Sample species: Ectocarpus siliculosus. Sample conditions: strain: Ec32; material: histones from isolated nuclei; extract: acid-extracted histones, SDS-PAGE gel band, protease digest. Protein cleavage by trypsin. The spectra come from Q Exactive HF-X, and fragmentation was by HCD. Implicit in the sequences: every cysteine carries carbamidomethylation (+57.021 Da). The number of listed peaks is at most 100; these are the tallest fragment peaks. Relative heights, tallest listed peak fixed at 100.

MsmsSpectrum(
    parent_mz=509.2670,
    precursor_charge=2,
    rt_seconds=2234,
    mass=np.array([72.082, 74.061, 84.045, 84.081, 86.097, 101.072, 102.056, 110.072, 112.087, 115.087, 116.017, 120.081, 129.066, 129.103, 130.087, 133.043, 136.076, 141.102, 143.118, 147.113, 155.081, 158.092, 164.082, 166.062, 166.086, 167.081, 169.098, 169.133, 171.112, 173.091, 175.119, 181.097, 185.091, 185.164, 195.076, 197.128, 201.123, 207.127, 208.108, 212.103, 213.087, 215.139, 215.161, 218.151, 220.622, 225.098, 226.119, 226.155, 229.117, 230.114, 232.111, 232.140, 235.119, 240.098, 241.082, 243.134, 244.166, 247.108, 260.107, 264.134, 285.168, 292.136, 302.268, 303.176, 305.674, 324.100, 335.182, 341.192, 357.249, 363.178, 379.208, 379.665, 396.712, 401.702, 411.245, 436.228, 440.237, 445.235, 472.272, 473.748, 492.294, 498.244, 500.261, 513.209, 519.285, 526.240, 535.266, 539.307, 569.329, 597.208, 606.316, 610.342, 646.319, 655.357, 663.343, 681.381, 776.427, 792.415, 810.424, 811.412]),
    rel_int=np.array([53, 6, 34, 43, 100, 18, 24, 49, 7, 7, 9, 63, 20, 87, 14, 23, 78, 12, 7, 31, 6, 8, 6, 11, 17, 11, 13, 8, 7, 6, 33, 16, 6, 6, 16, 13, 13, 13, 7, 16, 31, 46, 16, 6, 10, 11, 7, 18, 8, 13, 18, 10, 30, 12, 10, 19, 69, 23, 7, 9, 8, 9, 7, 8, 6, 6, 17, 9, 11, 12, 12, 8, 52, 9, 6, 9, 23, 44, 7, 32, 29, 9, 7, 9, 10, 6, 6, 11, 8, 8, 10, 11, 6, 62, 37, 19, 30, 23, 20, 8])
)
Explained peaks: {"175.119": "y1+ +R", "232.140": "y2+ +G", "379.208": "y3+ +F", "492.294": "y4+ +L", "655.357": "y5+ +Y", "792.415": "y6+ +H", "396.712": "y6++", "445.235": "y7++ +P", "473.748": "y8++ +G", "129.066": "b2+ +AG", "226.119": "b3+ +P", "363.178": "b4+ +H", "526.240": "b5+ +Y", "158.092": "y1-NH3+", "208.108": "b3-H2O+", "101.072": "a2+", "335.182": "a4+", "498.244": "a5+", "500.261": "prec-H2O++", "86.097": "L/I immonium", "110.072": "H immonium", "112.087": "R-NH3 immonium", "120.081": "F immonium", "136.076": "Y immonium"}
Sequence: AGPHYLFGR - very strong
Formula: C48H68N14O11; Precursor error: +0.2 ppm; Share of listed intensity explained: 37%; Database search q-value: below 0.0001; Taxon: Ectocarpus siliculosus
Apparently also in the isolation window: QYYCVEAAVHQR, 3+, precursor 508.57. Ions: y2+ 303.176, y3+ 440.237, y4+ 539.307, y5+ 610.342, y6+ 681.381, y7+ 810.424